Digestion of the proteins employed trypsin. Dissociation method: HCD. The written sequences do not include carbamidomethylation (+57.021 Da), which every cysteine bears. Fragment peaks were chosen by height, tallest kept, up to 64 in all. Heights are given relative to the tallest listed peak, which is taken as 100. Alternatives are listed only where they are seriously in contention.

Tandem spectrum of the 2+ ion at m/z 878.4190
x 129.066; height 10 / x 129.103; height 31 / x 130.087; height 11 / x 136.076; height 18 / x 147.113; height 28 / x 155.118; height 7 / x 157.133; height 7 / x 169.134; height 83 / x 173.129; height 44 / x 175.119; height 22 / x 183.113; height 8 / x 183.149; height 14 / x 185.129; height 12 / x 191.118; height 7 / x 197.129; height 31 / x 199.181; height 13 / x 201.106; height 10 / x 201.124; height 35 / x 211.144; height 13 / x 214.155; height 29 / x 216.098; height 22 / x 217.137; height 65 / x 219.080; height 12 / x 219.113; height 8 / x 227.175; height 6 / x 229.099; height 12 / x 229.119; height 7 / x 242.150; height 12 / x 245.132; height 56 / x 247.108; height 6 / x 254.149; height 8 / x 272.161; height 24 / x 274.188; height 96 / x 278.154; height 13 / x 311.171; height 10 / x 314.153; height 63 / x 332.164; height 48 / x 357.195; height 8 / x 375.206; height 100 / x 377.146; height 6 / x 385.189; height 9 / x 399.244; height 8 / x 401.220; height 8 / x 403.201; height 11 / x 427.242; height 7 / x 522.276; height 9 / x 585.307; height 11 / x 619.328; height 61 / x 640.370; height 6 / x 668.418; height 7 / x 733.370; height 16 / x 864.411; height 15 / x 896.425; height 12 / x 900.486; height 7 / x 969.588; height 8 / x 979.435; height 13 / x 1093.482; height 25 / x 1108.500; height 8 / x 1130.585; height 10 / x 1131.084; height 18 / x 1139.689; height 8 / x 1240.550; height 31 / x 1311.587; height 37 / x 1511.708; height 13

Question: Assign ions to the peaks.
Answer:
y1-18: 129.103
y1-17: 130.087
y1: 147.113
int IA-28: 157.133
int SI-28: 173.129
int SI-18: 183.113
int IA: 185.129
int AF-28: 191.118
int PM-28: 201.106
int SI: 201.124
a2: 217.137
int MS: 219.080
int AF: 219.113
int PM: 229.099
b2: 245.132
int SIA-18: 254.149
int SIA: 272.161
y2: 278.154
b3-18: 314.153
b3: 332.164
y3-18: 357.195
y3: 375.206
int FND: 377.146
int MSIA: 403.201
b4-18: 427.242
y4: 522.276
y5: 619.328
y6: 733.370
y7: 864.411
y8: 979.435
y9: 1093.482
y10: 1240.550
y11: 1311.587
y13: 1511.708

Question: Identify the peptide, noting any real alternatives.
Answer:
1. LMSIAFNDMNPFPMK (prob. 0.99)

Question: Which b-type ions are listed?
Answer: b2 and b3.

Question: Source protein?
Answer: TBC1 domain family member 2A (Tbc1d2, B1AVH7), residues 856 to 870.